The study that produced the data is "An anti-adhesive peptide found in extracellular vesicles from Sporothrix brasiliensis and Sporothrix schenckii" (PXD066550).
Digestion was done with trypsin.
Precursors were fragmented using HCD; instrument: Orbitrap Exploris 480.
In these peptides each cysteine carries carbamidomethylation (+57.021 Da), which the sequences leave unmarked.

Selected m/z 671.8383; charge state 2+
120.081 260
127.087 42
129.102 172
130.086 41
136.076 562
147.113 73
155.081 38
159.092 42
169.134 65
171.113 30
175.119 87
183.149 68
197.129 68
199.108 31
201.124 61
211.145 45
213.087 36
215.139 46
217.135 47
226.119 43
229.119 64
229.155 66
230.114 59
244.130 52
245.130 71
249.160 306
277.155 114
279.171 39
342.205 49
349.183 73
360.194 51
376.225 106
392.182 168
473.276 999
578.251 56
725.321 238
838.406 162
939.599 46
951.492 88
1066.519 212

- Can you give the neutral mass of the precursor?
  1341.662 Da, from (m/z − 1.00728) × 2.

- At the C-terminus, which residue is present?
  R = arginine.

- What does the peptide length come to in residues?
  11 residues.

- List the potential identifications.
  YLDLLFNDSSR, 0.99

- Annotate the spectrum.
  {"immonium F": 120.08, "immonium Y": 136.08, "y1": 175.12, "int LD-CO": 201.12, "int LD": 229.12, "a2": 249.16, "b2": 277.16, "int LDL": 342.21, "y3": 349.18, "b3": 392.18, "y5": 578.25, "y6": 725.32, "y7": 838.41, "y8": 951.49, "y9": 1066.52}

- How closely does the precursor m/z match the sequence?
  The mass error is +4.1 ppm, as the calculated m/z is 671.8355.

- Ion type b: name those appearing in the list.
  b2 and b3.

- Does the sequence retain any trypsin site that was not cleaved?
  Missed cleavages: none.